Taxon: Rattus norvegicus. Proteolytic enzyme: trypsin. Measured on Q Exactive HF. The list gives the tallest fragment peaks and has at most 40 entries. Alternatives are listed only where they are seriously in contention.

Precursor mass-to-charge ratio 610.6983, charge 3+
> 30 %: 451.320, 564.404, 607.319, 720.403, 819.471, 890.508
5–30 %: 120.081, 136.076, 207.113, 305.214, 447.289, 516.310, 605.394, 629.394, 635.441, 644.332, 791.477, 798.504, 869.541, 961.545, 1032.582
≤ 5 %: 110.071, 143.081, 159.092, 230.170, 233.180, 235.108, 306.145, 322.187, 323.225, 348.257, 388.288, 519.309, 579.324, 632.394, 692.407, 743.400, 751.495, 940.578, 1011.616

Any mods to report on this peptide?
Yes, the peptide bears a TMTpro tag on the N-terminus, carbamidomethylation on C3 and a TMTpro tag on K12.

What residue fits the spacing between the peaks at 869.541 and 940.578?
The gap is 71.037, which matches alanine (A), residue mass 71.037.

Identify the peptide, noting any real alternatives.
[TMTpro]-AAC[Carbamidomethyl]LVAAAYALK[TMTpro], probability 99%

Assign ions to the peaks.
[(136.076, "Imm-Y"), (143.081, "AA internal"), (207.113, "AY-CO internal"), (235.108, "AY internal"), (305.214, "intact tag"), (306.145, "AAY internal"), (348.257, "a1"), (447.289, "b2"), (451.320, "y1"), (564.404, "y2"), (579.324, "a3"), (607.319, "b3"), (635.441, "y3"), (692.407, "y10²⁺"), (720.403, "b4"), (791.477, "a5"), (798.504, "y4"), (819.471, "b5"), (869.541, "y5"), (890.508, "b6"), (940.578, "y6"), (961.545, "b7"), (1011.616, "y7"), (1032.582, "b8")]

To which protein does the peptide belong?
ATP-binding cassette sub-family D member 2 (Abcd2, Q9QY44), residues 23 to 34.

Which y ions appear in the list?
y1, y2, y3, y4, y5, y6, y7 and y10.

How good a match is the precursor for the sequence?
Calculation gives m/z 610.6983, hence an error of 0.0 ppm.

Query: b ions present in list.
b2, b3, b4, b5, b6, b7 and b8.